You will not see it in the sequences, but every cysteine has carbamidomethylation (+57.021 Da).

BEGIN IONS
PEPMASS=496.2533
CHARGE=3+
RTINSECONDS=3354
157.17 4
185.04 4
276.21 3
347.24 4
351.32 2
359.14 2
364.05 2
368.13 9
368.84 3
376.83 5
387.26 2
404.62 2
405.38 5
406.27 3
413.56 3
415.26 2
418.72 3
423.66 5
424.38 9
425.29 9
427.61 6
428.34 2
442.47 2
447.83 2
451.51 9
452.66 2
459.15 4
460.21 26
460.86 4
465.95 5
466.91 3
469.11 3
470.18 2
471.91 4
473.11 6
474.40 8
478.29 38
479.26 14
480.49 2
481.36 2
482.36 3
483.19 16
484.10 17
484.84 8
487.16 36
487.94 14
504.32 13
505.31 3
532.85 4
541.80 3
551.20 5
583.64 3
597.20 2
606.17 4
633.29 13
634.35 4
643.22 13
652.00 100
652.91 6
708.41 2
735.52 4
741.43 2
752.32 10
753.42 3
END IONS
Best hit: unknown

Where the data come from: Derived from Saccharomyces cerevisiae. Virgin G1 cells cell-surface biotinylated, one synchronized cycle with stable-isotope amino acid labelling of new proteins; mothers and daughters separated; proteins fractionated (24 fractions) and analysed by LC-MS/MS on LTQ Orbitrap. Experimental condition: run type: fraction series; material: mother cells; time: one synchronized cell cycle from virgin G1 cells; fraction: 5. Protein digestion was performed with trypsin. MS/MS acquired on LTQ Orbitrap. Expect fragment mass errors of up to 0.5 m/z.